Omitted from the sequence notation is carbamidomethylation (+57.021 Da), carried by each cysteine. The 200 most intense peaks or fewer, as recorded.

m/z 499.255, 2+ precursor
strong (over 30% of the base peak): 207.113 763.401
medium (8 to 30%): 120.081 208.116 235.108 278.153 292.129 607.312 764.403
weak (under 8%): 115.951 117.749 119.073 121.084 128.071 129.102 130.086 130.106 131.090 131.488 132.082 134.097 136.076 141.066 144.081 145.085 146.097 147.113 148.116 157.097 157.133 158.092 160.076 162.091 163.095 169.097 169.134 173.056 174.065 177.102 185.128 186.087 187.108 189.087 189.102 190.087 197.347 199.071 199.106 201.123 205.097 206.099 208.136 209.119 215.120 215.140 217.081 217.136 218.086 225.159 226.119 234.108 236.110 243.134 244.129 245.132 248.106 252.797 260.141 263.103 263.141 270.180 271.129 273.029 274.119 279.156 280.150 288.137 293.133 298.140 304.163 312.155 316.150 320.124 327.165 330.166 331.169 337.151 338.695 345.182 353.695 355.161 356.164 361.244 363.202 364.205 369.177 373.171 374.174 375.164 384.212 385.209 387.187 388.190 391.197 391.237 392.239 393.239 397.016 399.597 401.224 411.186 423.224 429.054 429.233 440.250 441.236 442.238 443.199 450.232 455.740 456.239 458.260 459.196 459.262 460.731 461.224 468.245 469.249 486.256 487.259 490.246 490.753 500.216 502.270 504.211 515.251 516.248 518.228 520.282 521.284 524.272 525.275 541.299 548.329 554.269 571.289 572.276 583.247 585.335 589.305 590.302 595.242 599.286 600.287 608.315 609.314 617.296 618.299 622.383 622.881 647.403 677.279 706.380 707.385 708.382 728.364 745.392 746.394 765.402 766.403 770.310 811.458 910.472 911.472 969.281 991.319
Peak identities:
- Imm-F, 120.081
- Imm-F M+1, 121.084
- y1-H2O, 129.102
- y1-NH3, 130.086
- y1-H2O M+1, 130.106
- y1-NH3 M+1, 131.090
- y1, 147.113
- y1 M+1, 148.116
- int. GV, 157.097
- int. VS-H2O, 169.097
- int. FG-CO, 177.102
- int. VS, 187.108
- int. SE-CO, 189.087
- int. SE-H2O, 199.071
- int. FG, 205.097
- int. FG M+1, 206.099
- a2, 207.113
- a2 M+1, 208.116
- a2 M+2, 209.119
- int. EL-CO, 215.140
- int. SE, 217.081
- int. LM-CO, 217.136
- int. SE M+1, 218.086
- int. GVS-H2O, 226.119
- b2, 235.108
- b2 M+1, 236.110
- int. EL, 243.134
- int. GVS, 244.129
- int. LM, 245.132
- y2-H2O, 260.141
- b3-H2O, 274.119
- y2, 278.153
- y2 M+1, 279.156
- b3, 292.129
- b3 M+1, 293.133
- int. VSE-H2O, 298.140
- int. FGV, 304.163
- int. SEL-H2O, 312.155
- int. VSE, 316.150
- int. SEL, 330.166
- int. SEL M+1, 331.169
- y6-NH3^2, 345.182
- y6^2, 353.695
- int. ELM-H2O, 356.164
- a4, 363.202
- a4 M+1, 364.205
- int. GVSE, 373.171
- int. ELM, 374.174
- b4, 391.197
- y3, 391.237
- y3 M+1, 392.239
- y3 M+2, 393.239
- int. VSEL, 429.233
- y8^2, 455.740
- y8^2 M+1, 456.239
- prec-H2O^2, 490.246
- y4-H2O, 502.270
- y4, 520.282
- y4 M+1, 521.284
- y5-H2O, 589.305
- y5, 607.312
- y5 M+1, 608.315
- y5 M+2, 609.314
- y6, 706.380
- y6 M+1, 707.385
- y6 M+2, 708.382
- y7-H2O, 745.392
- y7-H2O M+1, 746.394
- y7, 763.401
- y7 M+1, 764.403
- y7 M+2, 765.402
- y7 M+3, 766.403
- y8, 910.472
- y8 M+1, 911.472
Putative IDs:
1. SFGVSELMK [99%]
Mods: none
Chemical formula: C44H72N10O14S
Calculated mass: 996.4950 Da
Species: Homo sapiens
Precursor neutral mass: 996.495 Da
Order taken from the database: none

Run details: Source species: Homo sapiens. Fragmentation was done with HCD.